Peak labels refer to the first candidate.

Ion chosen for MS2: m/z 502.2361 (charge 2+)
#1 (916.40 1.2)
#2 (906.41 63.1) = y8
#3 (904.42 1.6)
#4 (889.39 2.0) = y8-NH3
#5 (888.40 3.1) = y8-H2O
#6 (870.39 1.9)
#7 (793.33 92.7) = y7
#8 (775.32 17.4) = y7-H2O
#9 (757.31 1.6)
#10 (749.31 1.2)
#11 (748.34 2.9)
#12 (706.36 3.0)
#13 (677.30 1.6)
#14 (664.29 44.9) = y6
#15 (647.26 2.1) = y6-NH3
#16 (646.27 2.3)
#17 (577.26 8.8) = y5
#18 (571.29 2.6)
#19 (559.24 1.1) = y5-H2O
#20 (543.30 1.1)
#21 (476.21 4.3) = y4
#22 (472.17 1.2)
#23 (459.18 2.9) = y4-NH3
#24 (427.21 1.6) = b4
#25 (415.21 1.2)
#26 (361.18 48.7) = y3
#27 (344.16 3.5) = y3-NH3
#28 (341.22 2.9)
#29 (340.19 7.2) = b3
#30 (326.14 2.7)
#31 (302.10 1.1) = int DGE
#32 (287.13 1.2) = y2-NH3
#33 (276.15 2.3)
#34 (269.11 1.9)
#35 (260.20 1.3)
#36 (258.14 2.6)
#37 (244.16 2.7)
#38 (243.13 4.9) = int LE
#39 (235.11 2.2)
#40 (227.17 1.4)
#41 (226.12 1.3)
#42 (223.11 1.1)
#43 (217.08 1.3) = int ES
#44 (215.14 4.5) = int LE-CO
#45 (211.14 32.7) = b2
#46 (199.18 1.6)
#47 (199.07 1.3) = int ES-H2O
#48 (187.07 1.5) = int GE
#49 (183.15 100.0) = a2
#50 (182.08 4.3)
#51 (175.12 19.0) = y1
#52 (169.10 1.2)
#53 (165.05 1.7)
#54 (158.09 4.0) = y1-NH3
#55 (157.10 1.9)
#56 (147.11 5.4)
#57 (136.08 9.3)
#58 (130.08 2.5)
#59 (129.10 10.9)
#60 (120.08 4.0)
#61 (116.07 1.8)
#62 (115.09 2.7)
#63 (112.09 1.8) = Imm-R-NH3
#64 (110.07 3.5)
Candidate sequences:
- PLESTDGER (prob. 99%)
Mods: none
Theoretical neutral mass: 1002.4618 Da
Error: -4.1 ppm
Cleavages seen: 7 of 8
Observed mass: 1002.458 Da
Residues whose order the peaks leave open: G7-E8

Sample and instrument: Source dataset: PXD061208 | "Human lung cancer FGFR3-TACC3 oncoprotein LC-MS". Species sampled: Homo sapiens. Sample details: strain: A549; material: cell lysate immunoprecipitate; genotype: FGFR3 overexpression; extract: anti-FLAG immunoprecipitation. The protein sample was treated with trypsin for digestion. Which instrument and fragmentation? Orbitrap Exploris 480 and HCD.